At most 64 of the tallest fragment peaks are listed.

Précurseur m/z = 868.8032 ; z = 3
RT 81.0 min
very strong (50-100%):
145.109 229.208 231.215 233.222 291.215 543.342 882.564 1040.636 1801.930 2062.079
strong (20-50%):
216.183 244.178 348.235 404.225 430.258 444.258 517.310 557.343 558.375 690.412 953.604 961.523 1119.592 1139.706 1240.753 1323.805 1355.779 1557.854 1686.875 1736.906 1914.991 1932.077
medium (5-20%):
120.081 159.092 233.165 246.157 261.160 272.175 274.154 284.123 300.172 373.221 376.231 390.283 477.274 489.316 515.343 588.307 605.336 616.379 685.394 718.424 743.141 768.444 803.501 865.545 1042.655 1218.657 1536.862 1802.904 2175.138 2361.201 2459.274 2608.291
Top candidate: [+144.1021]-VWIFIN[+0.9840]ESDDTVSAPARPAVK[+144.1021], 0.70; else [+144.1021]-VWIFINESDDTVSAPARPAVK[+144.1021] via the M+1 peak, 0.25
Protein: Type IV pilus biogenesis and competence protein PilQ (pilQ, P35819)
Location: 120-140
Fragment assignments under the best match: immonium F 120.081, intact tag 145.109, immonium W 159.092, a1 216.183, internal IF-28 233.165, b1 244.178, internal IF 261.160, internal WI-28 272.175, y1 291.215, internal WI 300.172, y2 390.283, b2 430.258, a3 515.343, b3 543.342, y4 558.375, b4 690.412, b5 803.501, y7-17 865.545, y7 882.564, y8 953.604, y9 1040.636, y10 1139.706, y11 1240.753, y12 1355.779, y14 1557.854, y15 1686.875, y17 1914.991, y18 2062.079, y19 2175.138, y20 2361.201

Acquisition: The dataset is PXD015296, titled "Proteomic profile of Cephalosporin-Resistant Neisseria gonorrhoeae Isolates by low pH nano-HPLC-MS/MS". Source species: Neisseria gonorrhoeae. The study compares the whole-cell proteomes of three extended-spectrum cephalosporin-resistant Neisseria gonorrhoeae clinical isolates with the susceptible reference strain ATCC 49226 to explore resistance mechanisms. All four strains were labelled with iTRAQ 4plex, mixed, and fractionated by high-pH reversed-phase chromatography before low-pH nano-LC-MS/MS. Recorded for this sample: material: cells; medium: GC agar; time: 20 h growth; extract: whole-cell lysate, tryptic peptides; itraq channels: reference strain ATCC 49226 (114) and three cephalosporin-resistant clinical isolates (115, 116, 117). The protein sample was treated with trypsin for digestion. The instrument was Q Exactive.